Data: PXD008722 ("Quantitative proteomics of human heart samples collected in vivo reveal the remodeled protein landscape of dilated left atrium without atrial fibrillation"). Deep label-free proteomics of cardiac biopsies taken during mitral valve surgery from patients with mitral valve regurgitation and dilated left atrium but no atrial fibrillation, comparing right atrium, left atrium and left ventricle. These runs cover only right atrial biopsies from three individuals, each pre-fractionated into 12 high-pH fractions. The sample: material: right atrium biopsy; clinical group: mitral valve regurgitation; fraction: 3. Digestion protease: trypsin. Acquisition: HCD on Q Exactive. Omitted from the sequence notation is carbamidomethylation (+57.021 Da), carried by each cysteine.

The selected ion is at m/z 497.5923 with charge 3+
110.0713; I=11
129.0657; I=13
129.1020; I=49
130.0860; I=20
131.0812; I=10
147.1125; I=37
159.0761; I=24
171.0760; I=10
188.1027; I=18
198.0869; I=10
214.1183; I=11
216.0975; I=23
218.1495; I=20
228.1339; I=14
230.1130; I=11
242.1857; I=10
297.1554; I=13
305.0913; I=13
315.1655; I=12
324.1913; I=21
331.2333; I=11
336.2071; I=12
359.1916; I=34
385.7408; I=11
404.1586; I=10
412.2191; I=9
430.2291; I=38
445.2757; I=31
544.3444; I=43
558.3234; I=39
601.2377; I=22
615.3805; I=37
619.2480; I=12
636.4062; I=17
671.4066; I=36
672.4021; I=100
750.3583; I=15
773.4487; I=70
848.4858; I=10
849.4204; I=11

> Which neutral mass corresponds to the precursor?
First m/z − 1.00728, then × 3: 1489.755 Da.

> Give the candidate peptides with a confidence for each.
NTVCSGVTGAVNLAK (99%)

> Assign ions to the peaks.
int. GA (129.0657); y1-H2O (129.1020); y1-NH3 (130.0860); int. TG-CO (131.0812); y1 (147.1125); int. TG (159.0761); a2 (188.1027); b2-H2O (198.0869); int. VN (214.1183); b2 (216.0975); y2 (218.1495); int. NL (228.1339); int. TGA (230.1130); b3-H2O (297.1554); int. CSG (305.0913); b3 (315.1655); y3 (331.2333); int. VCSG (404.1586); y4 (445.2757); y5 (544.3444); b6-H2O (601.2377); y6 (615.3805); b6 (619.2480); y7 (672.4021); y8 (773.4487)